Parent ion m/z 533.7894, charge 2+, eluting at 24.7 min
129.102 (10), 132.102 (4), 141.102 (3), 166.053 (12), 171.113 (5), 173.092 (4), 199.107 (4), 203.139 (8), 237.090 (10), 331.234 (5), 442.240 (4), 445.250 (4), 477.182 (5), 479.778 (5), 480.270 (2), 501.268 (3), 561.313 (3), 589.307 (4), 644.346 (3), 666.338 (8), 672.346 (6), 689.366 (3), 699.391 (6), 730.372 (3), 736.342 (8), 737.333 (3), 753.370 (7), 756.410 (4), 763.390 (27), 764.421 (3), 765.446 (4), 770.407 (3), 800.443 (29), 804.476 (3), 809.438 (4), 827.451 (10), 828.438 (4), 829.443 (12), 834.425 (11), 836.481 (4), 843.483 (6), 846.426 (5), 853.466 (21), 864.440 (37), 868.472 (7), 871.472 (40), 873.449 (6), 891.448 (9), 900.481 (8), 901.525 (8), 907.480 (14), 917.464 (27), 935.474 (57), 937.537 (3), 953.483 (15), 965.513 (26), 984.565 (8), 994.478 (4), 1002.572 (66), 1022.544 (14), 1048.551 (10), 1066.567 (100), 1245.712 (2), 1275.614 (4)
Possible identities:
- TPSRFM(+15.99)KAL (99%)
Theoretical neutral mass: 1065.5641 Da
Precursor error: +0.1 ppm
Share of listed intensity explained: 57%
Bonds covered: 7 of 8
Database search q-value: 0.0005
Protein: Rapamycin-insensitive companion of mTOR (RICTOR, Q6R327)
Species: Homo sapiens
Observed mass: 1065.564 Da
Residues the ladder does not order: S3-R4
Fragment matches:
precursor+	1066.567
b8+	935.474
b8-CH4SO+	871.472
b7+	864.440
b7-CH4SO+	800.443
b8-H2O+	917.464
int(PSRFM(+15.99)K)	763.390
y8+	965.513
a8+	907.480
y8-CH4SO+	901.525
b6+	736.342
y2+	203.139
y7+	868.472
b6-CH4SO+	672.346
a2+	171.113
b7-H2O+	846.426
y3+	331.234
b2+	199.107
b4+	442.240
y1+	132.102
b5+	589.307
y7-CH4SO+	804.476
a5+	561.313

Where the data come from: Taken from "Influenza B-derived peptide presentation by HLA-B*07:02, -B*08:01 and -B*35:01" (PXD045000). Species of origin: Homo sapiens. Sample conditions: strain: C1R.B*07:02; material: B-lymphoblastoid cells; genotype: transfected with HLA-B*07:02; treatment: uninfected; extract: HLA class I peptides immunopurified with W6/32 antibody; fraction: pool 7. Enzyme: none (no digestion step). Measured on Q Exactive.